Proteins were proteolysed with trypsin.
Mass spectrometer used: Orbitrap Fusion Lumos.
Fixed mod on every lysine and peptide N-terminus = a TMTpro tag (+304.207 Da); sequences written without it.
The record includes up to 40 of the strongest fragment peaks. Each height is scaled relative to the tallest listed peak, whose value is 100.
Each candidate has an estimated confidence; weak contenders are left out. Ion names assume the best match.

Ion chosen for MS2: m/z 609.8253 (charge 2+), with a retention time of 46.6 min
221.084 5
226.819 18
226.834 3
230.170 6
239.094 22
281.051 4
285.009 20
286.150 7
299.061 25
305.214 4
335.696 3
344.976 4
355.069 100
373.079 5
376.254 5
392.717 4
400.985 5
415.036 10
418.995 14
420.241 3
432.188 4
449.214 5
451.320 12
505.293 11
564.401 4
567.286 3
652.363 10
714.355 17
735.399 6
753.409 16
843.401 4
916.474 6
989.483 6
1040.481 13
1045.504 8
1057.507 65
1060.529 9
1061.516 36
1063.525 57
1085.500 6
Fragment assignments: y4 (567.286), y5 (714.355), y6 (843.401), b1 (376.254), b2 (505.293), b3 (652.363), b4 (753.409), b5 (916.474), y2-NH3 (286.150), y3-NH3 (449.214), b4-H2O (735.399), whole tag (305.214)
Ranked matches:
  AEFTYQR - 99%
Formula: C49[13C]7H84N12[15N]2O16 | Share of listed intensity explained: 16% | Bond coverage: 5 of 6 | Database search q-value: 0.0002